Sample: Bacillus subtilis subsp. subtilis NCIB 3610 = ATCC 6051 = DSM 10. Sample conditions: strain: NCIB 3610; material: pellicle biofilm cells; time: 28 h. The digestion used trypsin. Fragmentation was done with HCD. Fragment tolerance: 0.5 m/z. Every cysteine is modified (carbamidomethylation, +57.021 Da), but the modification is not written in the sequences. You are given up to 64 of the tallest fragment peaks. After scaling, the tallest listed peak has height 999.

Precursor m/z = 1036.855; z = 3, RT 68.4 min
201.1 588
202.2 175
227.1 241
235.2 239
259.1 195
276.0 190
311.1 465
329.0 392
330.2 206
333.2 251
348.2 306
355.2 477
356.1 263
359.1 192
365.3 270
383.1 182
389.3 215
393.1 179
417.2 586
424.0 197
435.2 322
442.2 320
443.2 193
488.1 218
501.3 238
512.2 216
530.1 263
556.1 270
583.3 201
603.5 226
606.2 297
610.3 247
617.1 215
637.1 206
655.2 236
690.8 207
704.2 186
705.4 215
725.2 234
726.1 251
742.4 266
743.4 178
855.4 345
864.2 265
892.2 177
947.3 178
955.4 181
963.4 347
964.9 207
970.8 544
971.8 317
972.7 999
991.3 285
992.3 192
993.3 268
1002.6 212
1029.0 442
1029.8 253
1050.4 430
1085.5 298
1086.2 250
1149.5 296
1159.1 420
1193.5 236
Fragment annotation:
m/z 276.0: y2 +EK
m/z 333.2: y3 +G
m/z 704.2: y7
m/z 864.2: y8 +C
m/z 501.3: y9 2+ +H
m/z 1085.5: y19 2+
m/z 892.2: y23 3+
m/z 201.1: b2 +SI
m/z 348.2: b3 +F
m/z 435.2: b4 +S
m/z 855.4: b22 3+
m/z 259.1: y2-NH3
m/z 417.2: b4-H2O
m/z 1149.5: b10-NH3 or y20-H2O 2+
Shortlist:
1. SIFSIMNFLLPERDILSMHCSANVGEK (confidence 0.90)
Molecular formula: C136H218N36O41S3; Theoretical neutral mass: 3107.5242 Da; Intensity explained: 23%; Backbone bonds with an ion: 10 of 26; Protein: Phosphoenolpyruvate carboxykinase (ATP) (pckA, P54418); Species: Bacillus subtilis; Precursor neutral mass: 3107.543 Da; Residues whose order the peaks leave open: S1-I2, I5-F8, L9-M18, S21-A22, N23-V24, E26-K27